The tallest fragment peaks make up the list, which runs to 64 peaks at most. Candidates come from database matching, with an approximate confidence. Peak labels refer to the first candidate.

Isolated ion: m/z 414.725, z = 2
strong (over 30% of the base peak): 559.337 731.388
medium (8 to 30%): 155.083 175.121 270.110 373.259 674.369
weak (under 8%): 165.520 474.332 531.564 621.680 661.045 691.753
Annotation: y(1) at 175.12, y(3) at 373.26, y(4) at 559.34, y(5) at 674.37, y(6) at 731.39, b(2) at 155.08, b(3) at 270.11
Likeliest peptide: PGDWVVR
P(correct): 99%
Not ruled out: n/a
PTMs: none; Monoisotopic mass: 827.4290 Da; Matched intensity: 86%; Bond coverage: 5 of 6; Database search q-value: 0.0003; Observed mass: 827.435 Da; Peptide ends: one end was not made by the enzyme; Order not shown by the fragments: none

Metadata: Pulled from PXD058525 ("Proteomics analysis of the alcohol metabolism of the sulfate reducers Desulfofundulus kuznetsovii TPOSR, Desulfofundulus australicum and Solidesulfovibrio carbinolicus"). Sample details: material: cells; genotype: wild type; treatment: electron donor: ethanol; dose: 20 mM; medium: sulfate basal medium with cobalt and vitamin B12; time: mid-exponential phase. The digest was prepared with trypsin. Mass spectrometer Orbitrap Exploris 480, fragmentation HCD.